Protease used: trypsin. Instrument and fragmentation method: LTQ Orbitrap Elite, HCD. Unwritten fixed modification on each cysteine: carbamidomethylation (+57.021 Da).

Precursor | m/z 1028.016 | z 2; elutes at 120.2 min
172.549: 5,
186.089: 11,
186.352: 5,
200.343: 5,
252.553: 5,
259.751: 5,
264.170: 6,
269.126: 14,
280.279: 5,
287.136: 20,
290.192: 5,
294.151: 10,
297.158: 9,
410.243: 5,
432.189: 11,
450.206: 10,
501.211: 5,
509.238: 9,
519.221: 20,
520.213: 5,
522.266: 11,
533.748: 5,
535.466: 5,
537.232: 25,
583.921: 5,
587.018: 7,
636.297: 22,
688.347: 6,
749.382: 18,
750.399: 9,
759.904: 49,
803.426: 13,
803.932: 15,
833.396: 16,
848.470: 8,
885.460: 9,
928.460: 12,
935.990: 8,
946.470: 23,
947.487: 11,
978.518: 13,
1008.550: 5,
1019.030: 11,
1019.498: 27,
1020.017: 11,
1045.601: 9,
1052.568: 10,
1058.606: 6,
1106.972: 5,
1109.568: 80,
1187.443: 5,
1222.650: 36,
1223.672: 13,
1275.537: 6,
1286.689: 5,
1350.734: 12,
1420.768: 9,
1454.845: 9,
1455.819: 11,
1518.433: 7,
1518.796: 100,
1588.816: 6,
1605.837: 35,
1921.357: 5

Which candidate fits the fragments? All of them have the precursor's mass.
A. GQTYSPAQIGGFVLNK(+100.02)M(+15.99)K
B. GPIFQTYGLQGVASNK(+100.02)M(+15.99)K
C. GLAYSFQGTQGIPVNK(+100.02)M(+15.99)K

A
Per candidate, the matched b and y ions number 17 for A, 3 for B and 3 for C.

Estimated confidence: 0.98
Fragment ions:
1518.796	y13
1109.568	y9
759.904	y13^2+
1222.650	y10
1605.837	y14
1019.498	prec-NH3^2+
537.232	b5
946.470	b9
636.297	y4
287.136	b3
519.221	b5-H2O
749.382	y5
803.932	y14^2+ isotope
269.126	b3-H2O
803.426	y14^2+
1350.734	y11
928.460	b9-H2O
186.089	b2
432.189	b4-H2O
522.266	y3
450.206	b4
294.151	y2
509.238	a5
297.158	int PAQ
848.470	y6
1588.816	y14-NH3
410.243	int PAQI
520.213	b5-NH3